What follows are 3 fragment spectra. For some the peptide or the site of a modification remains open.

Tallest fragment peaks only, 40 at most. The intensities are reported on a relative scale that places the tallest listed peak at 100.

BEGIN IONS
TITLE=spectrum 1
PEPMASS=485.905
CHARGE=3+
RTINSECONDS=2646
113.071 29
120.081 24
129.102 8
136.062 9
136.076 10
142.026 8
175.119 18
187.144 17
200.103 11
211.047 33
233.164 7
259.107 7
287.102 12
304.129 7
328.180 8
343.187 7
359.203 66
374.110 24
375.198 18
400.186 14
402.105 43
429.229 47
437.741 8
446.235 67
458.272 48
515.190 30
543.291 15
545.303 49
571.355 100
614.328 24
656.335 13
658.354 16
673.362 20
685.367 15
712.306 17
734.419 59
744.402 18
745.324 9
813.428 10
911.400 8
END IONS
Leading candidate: KST[Phospho]PFAAQVAAER (prob. 60%) or KS[Phospho]TPFAAQVAAER (prob. 40%)
Organism: Pseudomonas aeruginosa; Precursor neutral mass: 1454.693 Da
Ion assignments for the leading candidate: 446.235 y4, 545.303 y5, 120.081 imm F, 614.328 b6-H3PO4, 673.362 y6, 175.119 y1, 375.198 y3, 744.402 y7, 712.306 b6, 685.367 b7-H3PO4, 543.291 b5-H3PO4, 656.335 y6-NH3, 813.428 b8-H3PO4, 911.400 b8, 328.180 y6-H2O²⁺, 343.187 b7-H3PO4²⁺

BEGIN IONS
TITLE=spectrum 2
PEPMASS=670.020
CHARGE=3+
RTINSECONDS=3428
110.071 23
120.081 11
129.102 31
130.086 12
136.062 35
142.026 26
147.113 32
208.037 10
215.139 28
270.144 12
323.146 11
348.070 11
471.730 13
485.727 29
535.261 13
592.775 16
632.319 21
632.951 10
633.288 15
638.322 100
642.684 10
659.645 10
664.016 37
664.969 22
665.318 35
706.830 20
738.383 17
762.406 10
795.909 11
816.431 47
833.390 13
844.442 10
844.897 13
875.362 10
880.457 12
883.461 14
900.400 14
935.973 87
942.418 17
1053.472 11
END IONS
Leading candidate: EIELKDKFENM[Oxidation]GAQLVK (prob. 60%)
Precursor neutral mass: 2007.038 Da
Ion assignments: 664.016 p-H2O³⁺, 147.113 y1, 129.102 y1-H2O, 215.139 a2, 632.319 y11-NH3²⁺, 883.461 y15²⁺, 130.086 y1-NH3, 120.081 imm F, 762.406 y7

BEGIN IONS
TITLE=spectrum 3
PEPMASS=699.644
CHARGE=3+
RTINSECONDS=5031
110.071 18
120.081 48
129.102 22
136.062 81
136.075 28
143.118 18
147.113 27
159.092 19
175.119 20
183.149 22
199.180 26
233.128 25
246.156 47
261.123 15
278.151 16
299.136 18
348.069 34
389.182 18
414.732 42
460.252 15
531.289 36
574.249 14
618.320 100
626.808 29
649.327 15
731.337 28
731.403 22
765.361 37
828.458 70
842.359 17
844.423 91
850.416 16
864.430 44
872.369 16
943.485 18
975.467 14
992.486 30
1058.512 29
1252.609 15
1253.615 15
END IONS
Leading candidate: S[Phospho]TEPNSPFVDDPLSAVDAR (prob. 50%) or STEPNS[Phospho]PFVDDPLSAVDAR (prob. 25%) or ST[Phospho]EPNSPFVDDPLSAVDAR (prob. 20%)
Organism: Pseudomonas aeruginosa; Precursor neutral mass: 2095.910 Da
Ion assignments for the leading candidate: 618.320 y6, 828.458 y8, 120.081 imm F, 246.156 y2, 414.732 y8²⁺, 531.289 y5, 1058.512 y10, 731.403 y7, 175.119 y1, 299.136 int PNS, 943.485 y9, 842.359 b8-H3PO4, 850.416 y16²⁺, 460.252 y4, 574.249 int PFVDD

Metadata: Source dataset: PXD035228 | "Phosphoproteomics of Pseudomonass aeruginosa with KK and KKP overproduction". The sample material stems from Pseudomonas aeruginosa PAO1. The sample: strain: PAO1; genotype: overexpression of pfkA-pfkB-pfpC (KKP) from pHERD20T; treatment: L-arabinose induction; medium: LB with ampicillin. Digestion was done with trypsin. Which instrument and fragmentation? Q Exactive HF and HCD.